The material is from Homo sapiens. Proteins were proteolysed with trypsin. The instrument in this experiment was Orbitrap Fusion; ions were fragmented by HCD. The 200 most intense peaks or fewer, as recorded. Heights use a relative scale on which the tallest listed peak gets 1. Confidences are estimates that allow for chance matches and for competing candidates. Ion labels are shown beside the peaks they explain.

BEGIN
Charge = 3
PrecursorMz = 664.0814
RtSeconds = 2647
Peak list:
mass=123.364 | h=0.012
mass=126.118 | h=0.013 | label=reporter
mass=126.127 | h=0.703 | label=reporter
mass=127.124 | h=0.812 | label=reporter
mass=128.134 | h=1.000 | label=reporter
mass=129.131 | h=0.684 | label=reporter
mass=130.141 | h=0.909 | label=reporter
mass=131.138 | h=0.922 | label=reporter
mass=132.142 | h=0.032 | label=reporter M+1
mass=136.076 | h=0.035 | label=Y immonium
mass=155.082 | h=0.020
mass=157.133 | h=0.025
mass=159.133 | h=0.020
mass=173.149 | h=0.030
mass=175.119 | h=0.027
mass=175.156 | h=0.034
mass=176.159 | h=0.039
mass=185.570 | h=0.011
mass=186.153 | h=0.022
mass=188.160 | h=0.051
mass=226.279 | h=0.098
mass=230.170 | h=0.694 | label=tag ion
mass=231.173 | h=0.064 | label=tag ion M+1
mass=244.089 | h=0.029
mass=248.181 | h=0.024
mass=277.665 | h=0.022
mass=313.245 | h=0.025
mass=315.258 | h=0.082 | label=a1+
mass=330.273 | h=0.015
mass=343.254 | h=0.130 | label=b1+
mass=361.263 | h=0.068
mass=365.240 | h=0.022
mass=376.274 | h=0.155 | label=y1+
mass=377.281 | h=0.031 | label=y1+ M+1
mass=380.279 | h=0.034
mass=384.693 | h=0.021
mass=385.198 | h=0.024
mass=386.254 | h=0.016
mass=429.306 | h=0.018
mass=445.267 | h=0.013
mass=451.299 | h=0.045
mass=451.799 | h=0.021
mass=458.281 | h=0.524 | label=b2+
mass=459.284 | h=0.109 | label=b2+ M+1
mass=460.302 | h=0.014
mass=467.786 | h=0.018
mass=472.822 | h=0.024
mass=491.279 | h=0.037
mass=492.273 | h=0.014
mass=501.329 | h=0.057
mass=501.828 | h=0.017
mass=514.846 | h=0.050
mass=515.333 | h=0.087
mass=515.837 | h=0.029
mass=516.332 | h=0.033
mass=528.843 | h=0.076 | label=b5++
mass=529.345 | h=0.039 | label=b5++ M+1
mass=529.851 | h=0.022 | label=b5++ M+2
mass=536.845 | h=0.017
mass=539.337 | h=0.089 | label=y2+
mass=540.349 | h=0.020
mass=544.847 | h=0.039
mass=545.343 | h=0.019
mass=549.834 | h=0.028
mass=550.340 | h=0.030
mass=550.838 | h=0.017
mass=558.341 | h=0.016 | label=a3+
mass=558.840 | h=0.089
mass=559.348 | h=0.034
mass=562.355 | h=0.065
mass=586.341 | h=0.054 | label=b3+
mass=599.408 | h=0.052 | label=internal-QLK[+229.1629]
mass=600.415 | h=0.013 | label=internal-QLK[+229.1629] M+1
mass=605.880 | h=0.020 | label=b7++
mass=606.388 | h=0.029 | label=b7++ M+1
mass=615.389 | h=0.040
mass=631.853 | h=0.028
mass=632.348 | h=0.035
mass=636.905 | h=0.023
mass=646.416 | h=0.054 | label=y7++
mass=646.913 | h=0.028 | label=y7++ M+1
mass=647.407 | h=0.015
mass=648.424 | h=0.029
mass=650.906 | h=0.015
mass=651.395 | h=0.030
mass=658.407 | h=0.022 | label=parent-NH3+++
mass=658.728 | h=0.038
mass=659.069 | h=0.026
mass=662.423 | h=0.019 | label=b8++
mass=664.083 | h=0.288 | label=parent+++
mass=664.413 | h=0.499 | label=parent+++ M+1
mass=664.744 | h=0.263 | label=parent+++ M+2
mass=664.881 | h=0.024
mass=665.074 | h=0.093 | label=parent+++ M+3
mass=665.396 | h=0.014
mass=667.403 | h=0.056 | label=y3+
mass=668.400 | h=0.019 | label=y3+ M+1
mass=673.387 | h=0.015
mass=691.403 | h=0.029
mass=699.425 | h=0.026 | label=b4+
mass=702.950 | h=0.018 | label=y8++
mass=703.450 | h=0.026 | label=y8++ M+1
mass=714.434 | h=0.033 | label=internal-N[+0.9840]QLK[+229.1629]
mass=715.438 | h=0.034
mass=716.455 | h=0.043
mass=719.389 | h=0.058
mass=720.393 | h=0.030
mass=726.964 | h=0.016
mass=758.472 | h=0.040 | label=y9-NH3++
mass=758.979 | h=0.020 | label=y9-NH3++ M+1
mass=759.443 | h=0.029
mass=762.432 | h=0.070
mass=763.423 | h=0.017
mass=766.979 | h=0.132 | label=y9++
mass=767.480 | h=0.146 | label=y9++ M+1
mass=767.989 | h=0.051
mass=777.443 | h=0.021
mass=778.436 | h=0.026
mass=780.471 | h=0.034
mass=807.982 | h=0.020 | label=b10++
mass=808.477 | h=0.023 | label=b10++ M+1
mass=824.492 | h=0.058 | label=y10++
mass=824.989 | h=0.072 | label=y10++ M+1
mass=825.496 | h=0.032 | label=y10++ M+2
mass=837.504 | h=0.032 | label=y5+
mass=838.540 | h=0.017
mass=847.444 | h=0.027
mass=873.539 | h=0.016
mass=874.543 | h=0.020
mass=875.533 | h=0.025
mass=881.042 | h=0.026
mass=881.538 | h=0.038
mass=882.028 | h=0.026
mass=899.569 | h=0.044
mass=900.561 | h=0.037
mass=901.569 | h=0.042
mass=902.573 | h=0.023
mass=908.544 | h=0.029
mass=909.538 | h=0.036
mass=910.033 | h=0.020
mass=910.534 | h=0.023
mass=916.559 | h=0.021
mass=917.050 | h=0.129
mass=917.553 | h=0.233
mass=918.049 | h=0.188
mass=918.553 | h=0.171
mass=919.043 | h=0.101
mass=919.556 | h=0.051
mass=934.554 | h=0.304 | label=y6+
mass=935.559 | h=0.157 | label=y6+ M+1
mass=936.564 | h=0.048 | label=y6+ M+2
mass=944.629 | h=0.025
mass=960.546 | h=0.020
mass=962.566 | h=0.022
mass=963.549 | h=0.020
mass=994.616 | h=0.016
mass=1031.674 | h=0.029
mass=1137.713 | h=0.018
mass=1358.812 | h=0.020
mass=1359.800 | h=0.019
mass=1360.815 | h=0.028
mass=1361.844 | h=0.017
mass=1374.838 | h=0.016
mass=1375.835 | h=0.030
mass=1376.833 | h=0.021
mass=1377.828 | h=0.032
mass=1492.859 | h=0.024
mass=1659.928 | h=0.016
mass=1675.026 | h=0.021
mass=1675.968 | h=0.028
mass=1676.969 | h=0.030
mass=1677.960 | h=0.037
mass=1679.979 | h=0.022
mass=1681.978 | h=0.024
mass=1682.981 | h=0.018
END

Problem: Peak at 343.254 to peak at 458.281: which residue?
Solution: The interval measures 115.027 and matches asparagine (N) with deamidation, residue mass 115.027.

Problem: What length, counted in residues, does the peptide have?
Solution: 11 residues.

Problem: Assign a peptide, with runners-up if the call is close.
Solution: [+229.1629]-LN[+0.9840]QLK[+229.1629]PGLQYK[+229.1629], 99%

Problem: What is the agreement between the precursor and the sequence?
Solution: Referenced to the computed m/z of 664.0817, the error is -0.4 ppm.